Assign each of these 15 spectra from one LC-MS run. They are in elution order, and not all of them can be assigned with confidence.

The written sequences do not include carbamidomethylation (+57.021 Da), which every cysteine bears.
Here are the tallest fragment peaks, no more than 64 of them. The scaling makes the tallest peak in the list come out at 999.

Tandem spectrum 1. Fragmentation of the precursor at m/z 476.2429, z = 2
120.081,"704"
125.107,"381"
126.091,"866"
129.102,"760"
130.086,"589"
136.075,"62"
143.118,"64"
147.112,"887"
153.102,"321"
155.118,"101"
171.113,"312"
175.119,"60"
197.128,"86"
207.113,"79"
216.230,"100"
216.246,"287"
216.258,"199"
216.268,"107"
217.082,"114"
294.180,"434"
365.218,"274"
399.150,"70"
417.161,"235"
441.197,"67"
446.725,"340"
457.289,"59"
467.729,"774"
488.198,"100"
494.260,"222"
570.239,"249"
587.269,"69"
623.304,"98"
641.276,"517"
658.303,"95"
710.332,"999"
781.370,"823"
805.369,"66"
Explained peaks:
* 120.081 = imm. F
* 129.102 = y_1-H2O
* 130.086 = y_1-NH3
* 143.118 = a_1
* 147.112 = y_1
* 171.113 = b_1
* 217.082 = int SE
* 294.180 = y_2
* 365.218 = y_3
* 417.161 = int ASEE
* 441.197 = b_4-NH3
* 467.729 = parent-NH3^2
* 494.260 = y_4
* 570.239 = b_5-NH3
* 587.269 = b_5
* 623.304 = y_5
* 641.276 = b_6-NH3
* 658.303 = b_6
* 710.332 = y_6
* 781.370 = y_7
* 805.369 = b_7
Peptide call: [Acetyl]-KASEEAFK
Confidence in the match: 90%
Could also be: n/a
Calculated monoisotopic mass: 950.4709 Da

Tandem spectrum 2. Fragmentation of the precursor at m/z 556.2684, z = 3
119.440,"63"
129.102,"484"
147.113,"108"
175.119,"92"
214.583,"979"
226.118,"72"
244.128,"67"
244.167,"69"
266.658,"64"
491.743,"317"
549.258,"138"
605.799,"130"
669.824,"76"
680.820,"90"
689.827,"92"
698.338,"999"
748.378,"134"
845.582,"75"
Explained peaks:
* 175.119 = y_1
* 244.128 = a_3
* 491.743 = y_8^2
* 549.258 = y_9^2
* 605.799 = y_10^2
* 669.824 = y_11^2
* 680.820 = b_13-H2O^2
* 698.338 = y_12^2
Peptide call: N[Deamidated]GVGQIDDRDHLGNR
Confidence in the match: 90%
Could also be: n/a
Calculated monoisotopic mass: 1665.7819 Da

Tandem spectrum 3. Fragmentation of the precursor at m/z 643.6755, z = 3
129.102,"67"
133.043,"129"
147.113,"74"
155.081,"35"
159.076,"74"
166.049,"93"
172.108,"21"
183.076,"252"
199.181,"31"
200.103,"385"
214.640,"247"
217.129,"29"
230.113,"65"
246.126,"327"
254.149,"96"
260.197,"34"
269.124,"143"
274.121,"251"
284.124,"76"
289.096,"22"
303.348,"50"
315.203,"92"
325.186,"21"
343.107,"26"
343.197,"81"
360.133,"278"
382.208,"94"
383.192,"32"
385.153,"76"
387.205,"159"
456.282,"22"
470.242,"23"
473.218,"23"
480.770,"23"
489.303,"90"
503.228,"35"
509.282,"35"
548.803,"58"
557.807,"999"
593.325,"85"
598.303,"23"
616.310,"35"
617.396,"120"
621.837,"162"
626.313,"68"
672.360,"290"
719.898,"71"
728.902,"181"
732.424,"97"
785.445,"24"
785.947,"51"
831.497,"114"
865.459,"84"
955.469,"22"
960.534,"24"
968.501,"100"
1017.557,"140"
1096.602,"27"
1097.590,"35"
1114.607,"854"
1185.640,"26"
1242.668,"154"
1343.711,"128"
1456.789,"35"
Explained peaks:
* 129.102 = y_1-H2O
* 133.043 = imm. C(cam)
* 147.113 = y_1
* 155.081 = int PG
* 159.076 = int TG
* 172.108 = a_2
* 183.076 = b_2-NH3
* 200.103 = b_2
* 230.113 = int TGA
* 246.126 = int CL-CO
* 260.197 = y_2
* 274.121 = int CL
* 284.124 = int PGE
* 289.096 = int QC
* 343.107 = b_3-NH3
* 343.197 = int LTGA
* 360.133 = b_3
* 383.192 = int PGEV
* 387.205 = int CLL
* 473.218 = b_4
* 480.770 = y_8^2
* 509.282 = y_9^2
* 548.803 = y_10-H2O^2
* 557.807 = y_10^2
* 593.325 = y_11^2
* 617.396 = y_5
* 621.837 = y_12^2
* 672.360 = y_13^2
* 719.898 = y_14-H2O^2
* 728.902 = y_14^2
* 732.424 = y_6
* 785.445 = y_15^2
* 831.497 = y_7
* 865.459 = y_16^2
* 960.534 = y_8
* 1017.557 = y_9
* 1096.602 = y_10-H2O
* 1097.590 = y_10-NH3
* 1114.607 = y_10
* 1185.640 = y_11
* 1242.668 = y_12
* 1343.711 = y_13
* 1456.789 = y_14
Peptide call: AQCLLTGAPGEVDK[Methyl]SQLK
Confidence in the match: 30%
Could also be: another sequence or form, 70%

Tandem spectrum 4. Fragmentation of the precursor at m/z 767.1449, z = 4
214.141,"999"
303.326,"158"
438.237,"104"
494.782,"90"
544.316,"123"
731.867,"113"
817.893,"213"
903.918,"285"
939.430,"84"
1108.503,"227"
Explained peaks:
* 438.237 = b_8^2
* 494.782 = b_9^2
* 544.316 = b_10^2
* 731.867 = y_14^2
* 817.893 = y_16^2
* 903.918 = y_18^2
* 939.430 = y_19^2
* 1108.503 = y_10
Peptide call: LANPDKHVIVVAGDGDGLAIGGNHTIHGCR via the M+2 peak
Confidence in the match: 90%
Could also be: n/a
Calculated monoisotopic mass: 3062.5468 Da

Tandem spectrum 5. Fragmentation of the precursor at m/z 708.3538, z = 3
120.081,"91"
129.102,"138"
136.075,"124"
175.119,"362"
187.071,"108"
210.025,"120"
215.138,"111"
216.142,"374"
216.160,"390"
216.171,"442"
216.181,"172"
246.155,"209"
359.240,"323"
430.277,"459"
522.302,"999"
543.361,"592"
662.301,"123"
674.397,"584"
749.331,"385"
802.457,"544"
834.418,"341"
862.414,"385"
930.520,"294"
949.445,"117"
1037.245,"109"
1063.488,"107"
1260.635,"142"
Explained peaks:
* 136.075 = imm. Y
* 175.119 = y_1
* 187.071 = int GE
* 246.155 = y_2
* 359.240 = y_3
* 430.277 = y_4
* 543.361 = y_5
* 662.301 = b_6
* 674.397 = y_6
* 749.331 = b_7
* 802.457 = y_7
* 834.418 = a_8
* 862.414 = b_8
* 930.520 = y_8
* 949.445 = b_9
* 1063.488 = b_11
* 1260.635 = y_12
Peptide call: RNNYGGSLSGGEQQMLAIAR via the M+1 peak
Confidence in the match: 99%
Could also be: n/a
Calculated monoisotopic mass: 2121.0385 Da

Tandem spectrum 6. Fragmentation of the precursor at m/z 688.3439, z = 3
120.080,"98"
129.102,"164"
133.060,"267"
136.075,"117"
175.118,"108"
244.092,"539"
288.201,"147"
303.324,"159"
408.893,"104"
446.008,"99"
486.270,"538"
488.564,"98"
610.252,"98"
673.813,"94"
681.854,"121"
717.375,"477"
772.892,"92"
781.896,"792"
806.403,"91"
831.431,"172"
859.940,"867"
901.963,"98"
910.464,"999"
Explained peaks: no assignments
Peptide call: unknown

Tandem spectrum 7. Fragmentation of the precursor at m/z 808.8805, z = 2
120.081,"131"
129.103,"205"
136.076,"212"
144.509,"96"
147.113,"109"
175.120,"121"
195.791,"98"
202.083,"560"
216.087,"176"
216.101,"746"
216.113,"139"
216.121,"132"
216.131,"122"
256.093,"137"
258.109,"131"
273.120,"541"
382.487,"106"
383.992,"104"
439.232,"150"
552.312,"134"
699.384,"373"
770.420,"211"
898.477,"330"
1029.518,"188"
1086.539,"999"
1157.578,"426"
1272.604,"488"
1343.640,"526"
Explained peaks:
* 120.081 = imm. F
* 136.076 = imm. Y
* 175.120 = y_1
* 202.083 = b_2
* 256.093 = b_3-NH3
* 258.109 = int AAD
* 273.120 = b_3
* 439.232 = y_3
* 552.312 = y_4
* 699.384 = y_5
* 770.420 = y_6
* 898.477 = y_7
* 1029.518 = y_8
* 1086.539 = y_9
* 1157.578 = y_10
* 1272.604 = y_11
* 1343.640 = y_12
Peptide call: NSAADAGMQAFLYTR via the M+1 peak
Confidence in the match: 99%
Could also be: n/a
Calculated monoisotopic mass: 1614.7460 Da

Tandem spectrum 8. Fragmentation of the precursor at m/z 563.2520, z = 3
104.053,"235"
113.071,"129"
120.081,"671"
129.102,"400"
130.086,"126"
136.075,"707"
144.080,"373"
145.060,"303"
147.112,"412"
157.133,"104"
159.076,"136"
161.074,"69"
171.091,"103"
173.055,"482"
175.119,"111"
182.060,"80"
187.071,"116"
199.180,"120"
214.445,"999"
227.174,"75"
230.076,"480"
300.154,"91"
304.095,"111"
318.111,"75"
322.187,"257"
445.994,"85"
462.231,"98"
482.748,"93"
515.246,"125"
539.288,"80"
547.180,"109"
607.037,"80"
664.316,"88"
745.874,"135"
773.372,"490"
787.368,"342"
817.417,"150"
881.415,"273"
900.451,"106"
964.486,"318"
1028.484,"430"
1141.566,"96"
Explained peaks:
* 104.053 = imm. M
* 120.081 = imm. F
* 129.102 = y_1-H2O
* 130.086 = y_1-NH3
* 145.060 = a_2
* 147.112 = y_1
* 173.055 = b_2
* 230.076 = b_3
* 300.154 = int DAI
* 304.095 = int GMD
* 318.111 = int MDA
* 462.231 = y_3
* 547.180 = b_6
* 664.316 = y_11^2
* 817.417 = y_7-CH4SO
* 881.415 = y_7
* 964.486 = y_8-CH4SO
* 1028.484 = y_8
* 1141.566 = y_9
Peptide call: N[Deamidated]GGMDAIFSGM[Oxidation]KWEK
Confidence in the match: 95%
Could also be: n/a
Calculated monoisotopic mass: 1686.7382 Da

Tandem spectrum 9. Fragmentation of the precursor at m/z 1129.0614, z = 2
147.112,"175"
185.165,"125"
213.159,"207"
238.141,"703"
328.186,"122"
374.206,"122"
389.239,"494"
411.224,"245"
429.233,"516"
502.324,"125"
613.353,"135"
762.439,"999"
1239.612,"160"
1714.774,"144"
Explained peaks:
* 147.112 = y_1
* 185.165 = a_2
* 213.159 = b_2
* 328.186 = b_3
* 374.206 = int PYL
* 389.239 = y_3
* 411.224 = b_4-H2O
* 429.233 = b_4
* 502.324 = y_4
* 613.353 = b_6
* 762.439 = y_6
* 1239.612 = y_10
Peptide call: IVDTLAEQM[Oxidation]GEQYPYLLEK via the M+1 peak
Confidence in the match: 99%
Could also be: n/a
Calculated monoisotopic mass: 2255.1032 Da

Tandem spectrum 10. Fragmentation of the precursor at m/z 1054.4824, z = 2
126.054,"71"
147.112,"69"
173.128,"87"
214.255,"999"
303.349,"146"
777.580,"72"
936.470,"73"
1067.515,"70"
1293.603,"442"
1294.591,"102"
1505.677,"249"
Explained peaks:
* 147.112 = y_1
* 173.128 = a_2
* 936.470 = y_8
* 1067.515 = y_9
* 1293.603 = y_11
* 1505.677 = y_13
Peptide call: SIGTENPDPEMAEFEAELK via the M+1 peak
Confidence in the match: 90%
Could also be: n/a
Calculated monoisotopic mass: 2105.9463 Da

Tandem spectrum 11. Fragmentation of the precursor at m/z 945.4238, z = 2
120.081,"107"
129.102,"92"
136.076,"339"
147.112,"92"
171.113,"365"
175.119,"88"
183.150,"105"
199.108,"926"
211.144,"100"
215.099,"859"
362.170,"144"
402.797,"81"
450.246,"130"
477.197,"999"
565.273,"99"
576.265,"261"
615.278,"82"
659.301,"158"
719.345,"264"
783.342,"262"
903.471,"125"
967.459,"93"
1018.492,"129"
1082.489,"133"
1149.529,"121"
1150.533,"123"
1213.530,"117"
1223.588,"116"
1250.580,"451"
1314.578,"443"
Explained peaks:
* 120.081 = imm. F
* 136.076 = imm. Y
* 171.113 = a_2
* 175.119 = y_1
* 199.108 = b_2
* 362.170 = b_3
* 450.246 = y_3
* 477.197 = b_4
* 565.273 = y_4
* 576.265 = b_5
* 659.301 = b_6-H2O
* 719.345 = y_6-CH4SO
* 783.342 = y_6
* 903.471 = y_8-CH4SO
* 967.459 = y_8
* 1018.492 = y_9-CH4SO
* 1082.489 = y_9
* 1149.529 = y_10-CH4SO
* 1150.533 = y_10-CH4SO 13C
* 1213.530 = y_10
* 1250.580 = y_11-CH4SO
* 1314.578 = y_11
Peptide call: [Delta:H(2)C(2)]-TAYDVTMDALAM[Oxidation]DQFR
Confidence in the match: 85%
Could also be: another sequence or form, 15%
Calculated monoisotopic mass: 1888.8335 Da

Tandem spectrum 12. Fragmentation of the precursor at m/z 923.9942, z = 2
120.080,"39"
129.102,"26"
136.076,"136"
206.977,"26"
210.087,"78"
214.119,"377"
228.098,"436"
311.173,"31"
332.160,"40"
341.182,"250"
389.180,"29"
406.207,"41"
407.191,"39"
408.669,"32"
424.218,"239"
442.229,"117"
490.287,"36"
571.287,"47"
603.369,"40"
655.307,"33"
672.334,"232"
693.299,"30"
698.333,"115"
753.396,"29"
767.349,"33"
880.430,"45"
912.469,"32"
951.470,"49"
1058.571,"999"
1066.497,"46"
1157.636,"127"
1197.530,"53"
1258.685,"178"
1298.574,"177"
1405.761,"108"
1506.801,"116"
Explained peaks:
* 120.080 = imm. F
* 129.102 = y_1-H2O
* 210.087 = b_2-H2O
* 228.098 = b_2
* 341.182 = b_3
* 424.218 = b_4-H2O
* 442.229 = b_4
* 490.287 = y_4
* 571.287 = b_5-H2O
* 603.369 = y_5
* 672.334 = b_6-H2O
* 698.333 = int PQTELE
* 1058.571 = y_9
* 1157.636 = y_10
* 1258.685 = y_11
* 1405.761 = y_12
* 1506.801 = y_13
Peptide call: [Acetyl]-ANLTFTVPQTELELTK
Confidence in the match: 85%
Could also be: another sequence or form, 15%
Calculated monoisotopic mass: 1845.9724 Da

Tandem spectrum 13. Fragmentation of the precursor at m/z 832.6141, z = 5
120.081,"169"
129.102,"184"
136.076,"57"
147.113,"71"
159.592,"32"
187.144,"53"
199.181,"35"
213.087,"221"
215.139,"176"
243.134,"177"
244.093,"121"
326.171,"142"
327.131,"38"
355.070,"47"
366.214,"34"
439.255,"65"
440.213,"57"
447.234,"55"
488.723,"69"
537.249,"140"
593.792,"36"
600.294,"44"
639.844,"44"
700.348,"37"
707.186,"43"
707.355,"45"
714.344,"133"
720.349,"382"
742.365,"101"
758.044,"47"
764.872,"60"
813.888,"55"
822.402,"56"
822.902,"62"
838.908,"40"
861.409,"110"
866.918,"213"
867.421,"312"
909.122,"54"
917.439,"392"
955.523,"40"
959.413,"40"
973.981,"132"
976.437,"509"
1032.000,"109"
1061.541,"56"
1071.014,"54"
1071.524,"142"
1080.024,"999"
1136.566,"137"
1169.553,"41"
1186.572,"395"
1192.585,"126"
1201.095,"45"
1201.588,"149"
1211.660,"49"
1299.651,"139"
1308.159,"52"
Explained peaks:
* 120.081 = imm. F
* 129.102 = y_1-H2O
* 136.076 = imm. Y
* 147.113 = y_1
* 187.144 = int TL-CO
* 213.087 = int DP
* 215.139 = int TL
* 243.134 = int IE
* 244.093 = int EN
* 326.171 = int DPL
* 439.255 = int DPLI
* 447.234 = y_3
* 488.723 = b_8^2
* 537.249 = b_9^2
* 593.792 = b_10^2
* 600.294 = b_5
* 707.355 = y_12^2
* 714.344 = b_6
* 720.349 = y_19^3
* 742.365 = y_6
* 758.044 = y_20^3
* 764.872 = y_13^2
* 813.888 = b_14-NH3^2
* 822.402 = b_14^2
* 822.902 = b_14^2 13C
* 861.409 = b_7
* 866.918 = y_15^2
* 867.421 = y_15^2 13C
* 917.439 = y_16^2
* 959.413 = b_8-NH3
* 973.981 = y_17^2
* 976.437 = b_8
* 1071.014 = y_19-H2O^2
* 1071.524 = y_19-NH3^2
* 1080.024 = y_19^2
* 1136.566 = y_20^2
* 1169.553 = b_10-NH3
* 1186.572 = b_10
* 1192.585 = y_21-NH3^2
* 1201.095 = y_21^2
* 1201.588 = y_21^2 13C
* 1211.660 = y_10
* 1299.651 = b_11
* 1308.159 = y_23^2
Peptide call: KIENDNFDPLIDQTLELPDITGFDSDEKLVTGHHYK via the M+2 peak
Confidence in the match: 99%
Could also be: n/a
Calculated monoisotopic mass: 4156.0277 Da

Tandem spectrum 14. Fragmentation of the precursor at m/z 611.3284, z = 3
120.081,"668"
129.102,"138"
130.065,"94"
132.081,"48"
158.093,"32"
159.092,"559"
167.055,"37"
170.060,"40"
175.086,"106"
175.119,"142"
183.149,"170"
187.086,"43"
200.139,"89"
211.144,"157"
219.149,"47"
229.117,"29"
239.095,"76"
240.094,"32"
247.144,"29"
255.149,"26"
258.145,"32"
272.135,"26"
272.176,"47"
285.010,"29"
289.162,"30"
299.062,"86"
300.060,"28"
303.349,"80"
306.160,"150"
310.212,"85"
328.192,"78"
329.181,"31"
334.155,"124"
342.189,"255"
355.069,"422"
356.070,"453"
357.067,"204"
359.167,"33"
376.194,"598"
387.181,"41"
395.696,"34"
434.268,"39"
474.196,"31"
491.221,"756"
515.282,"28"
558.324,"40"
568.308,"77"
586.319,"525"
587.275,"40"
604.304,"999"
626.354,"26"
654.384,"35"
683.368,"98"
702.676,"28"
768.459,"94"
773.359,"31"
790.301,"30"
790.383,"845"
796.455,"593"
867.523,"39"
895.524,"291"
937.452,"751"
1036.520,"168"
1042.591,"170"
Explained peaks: no assignments
Peptide call: not identified

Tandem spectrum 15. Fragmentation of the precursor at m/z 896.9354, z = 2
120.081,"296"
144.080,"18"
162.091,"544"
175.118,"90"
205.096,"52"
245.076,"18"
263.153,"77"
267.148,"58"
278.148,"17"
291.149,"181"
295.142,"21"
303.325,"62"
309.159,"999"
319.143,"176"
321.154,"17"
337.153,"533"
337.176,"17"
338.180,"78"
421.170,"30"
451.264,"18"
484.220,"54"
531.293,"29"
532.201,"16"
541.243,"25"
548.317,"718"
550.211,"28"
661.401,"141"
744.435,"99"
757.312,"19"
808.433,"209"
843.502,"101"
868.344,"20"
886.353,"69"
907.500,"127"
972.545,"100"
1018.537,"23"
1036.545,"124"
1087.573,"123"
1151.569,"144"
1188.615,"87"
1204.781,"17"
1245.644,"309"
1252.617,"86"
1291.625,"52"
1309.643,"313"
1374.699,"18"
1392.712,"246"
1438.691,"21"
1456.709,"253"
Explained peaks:
* 120.081 = imm. F
* 162.091 = a_1
* 175.118 = y_1
* 205.096 = int FG
* 245.076 = int DE
* 267.148 = int FF-CO
* 295.142 = int FF
* 309.159 = a_2
* 319.143 = b_2-H2O
* 321.154 = y_2-NH3
* 337.153 = b_2
* 338.180 = y_2
* 421.170 = int FGTD
* 451.264 = y_3
* 484.220 = b_3
* 531.293 = y_4-NH3
* 541.243 = b_4
* 548.317 = y_4
* 661.401 = y_5
* 744.435 = y_6-CH4SO
* 757.312 = b_6
* 808.433 = y_6
* 843.502 = y_7-CH4SO
* 868.344 = b_7-H2O
* 886.353 = b_7
* 907.500 = y_7
* 972.545 = y_8-CH4SO
* 1018.537 = y_8-H2O
* 1036.545 = y_8
* 1087.573 = y_9-CH4SO
* 1151.569 = y_9
* 1188.615 = y_10-CH4SO
* 1245.644 = y_11-CH4SO
* 1252.617 = y_10
* 1291.625 = y_11-H2O
* 1309.643 = y_11
* 1392.712 = y_12-CH4SO
* 1438.691 = y_12-H2O
* 1456.709 = y_12
Peptide call: [Acetyl]-FFFGTDEVM[Oxidation]IPIYR
Confidence in the match: 80%
Could also be: another sequence or form, 20%

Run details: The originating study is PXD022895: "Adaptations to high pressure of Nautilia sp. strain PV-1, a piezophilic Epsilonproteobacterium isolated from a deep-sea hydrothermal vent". Taxon: Nautilia sp. PV-1. Conditions of this sample: strain: PV-1; material: cells; genome: NZ_CP026530. Digestion enzyme: trypsin. Acquisition was done on Q Exactive HF.